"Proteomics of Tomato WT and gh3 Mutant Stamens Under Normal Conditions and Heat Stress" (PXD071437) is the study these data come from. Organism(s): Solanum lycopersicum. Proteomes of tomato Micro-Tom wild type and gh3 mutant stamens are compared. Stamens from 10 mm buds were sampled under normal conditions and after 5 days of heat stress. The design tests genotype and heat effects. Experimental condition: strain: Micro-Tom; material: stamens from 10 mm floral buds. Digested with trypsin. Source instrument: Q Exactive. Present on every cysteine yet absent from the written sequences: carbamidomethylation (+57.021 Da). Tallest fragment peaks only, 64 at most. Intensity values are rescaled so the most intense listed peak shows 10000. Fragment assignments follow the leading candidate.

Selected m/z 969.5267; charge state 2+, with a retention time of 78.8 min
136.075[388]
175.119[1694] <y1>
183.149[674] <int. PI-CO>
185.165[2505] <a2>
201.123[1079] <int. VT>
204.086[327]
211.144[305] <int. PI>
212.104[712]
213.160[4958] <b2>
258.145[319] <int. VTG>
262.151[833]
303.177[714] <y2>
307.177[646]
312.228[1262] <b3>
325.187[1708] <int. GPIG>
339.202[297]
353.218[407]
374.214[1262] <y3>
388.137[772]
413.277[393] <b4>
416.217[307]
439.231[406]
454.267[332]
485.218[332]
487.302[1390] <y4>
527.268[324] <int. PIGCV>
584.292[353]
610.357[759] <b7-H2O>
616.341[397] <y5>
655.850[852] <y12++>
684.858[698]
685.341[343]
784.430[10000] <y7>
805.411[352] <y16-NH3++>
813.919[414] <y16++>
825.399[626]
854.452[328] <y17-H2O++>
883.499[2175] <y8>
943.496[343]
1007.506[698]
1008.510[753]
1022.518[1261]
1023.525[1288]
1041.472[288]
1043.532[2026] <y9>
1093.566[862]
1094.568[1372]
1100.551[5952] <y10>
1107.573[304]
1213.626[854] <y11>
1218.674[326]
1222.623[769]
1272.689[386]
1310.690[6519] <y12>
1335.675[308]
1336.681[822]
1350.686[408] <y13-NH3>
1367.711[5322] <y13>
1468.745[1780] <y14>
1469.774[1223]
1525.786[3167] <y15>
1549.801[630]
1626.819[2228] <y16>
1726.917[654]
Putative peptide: VLVTGTGPIGCVPAELAQR (confidence 50%); or VIVTGTGPLGCVPAELAQR (confidence 50%)